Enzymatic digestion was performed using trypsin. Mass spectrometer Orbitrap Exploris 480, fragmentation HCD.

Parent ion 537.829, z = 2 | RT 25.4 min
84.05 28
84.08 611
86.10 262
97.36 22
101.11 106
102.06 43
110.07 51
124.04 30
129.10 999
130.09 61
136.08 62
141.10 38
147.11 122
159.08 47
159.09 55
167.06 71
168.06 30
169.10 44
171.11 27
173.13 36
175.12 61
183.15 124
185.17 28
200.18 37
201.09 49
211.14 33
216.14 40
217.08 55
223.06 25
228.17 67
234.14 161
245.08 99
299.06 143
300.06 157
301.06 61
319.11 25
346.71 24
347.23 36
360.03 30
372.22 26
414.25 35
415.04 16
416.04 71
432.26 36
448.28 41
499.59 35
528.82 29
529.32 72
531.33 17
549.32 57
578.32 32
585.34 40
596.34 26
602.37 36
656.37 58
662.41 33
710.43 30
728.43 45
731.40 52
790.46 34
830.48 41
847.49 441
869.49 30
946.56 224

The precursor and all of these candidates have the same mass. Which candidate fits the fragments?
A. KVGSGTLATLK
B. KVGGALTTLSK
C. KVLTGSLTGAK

B

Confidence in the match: near certain, 99%
Labelled peaks: 84.08 [imm K-17] | 86.10 [imm L/I] | 101.11 [a1] | 129.10 [y1-18] | 130.09 [y1-17] | 147.11 [y1] | 200.18 [a2] | 211.14 [b2-17] | 216.14 [y2-18] | 228.17 [b2] | 234.14 [y2] | 347.23 [y3] | 448.28 [y4] | 528.82 [p-18^2] | 549.32 [y5] | 662.41 [y6] | 710.43 [b8-18] | 728.43 [b8] | 790.46 [y8] | 847.49 [y9] | 946.56 [y10]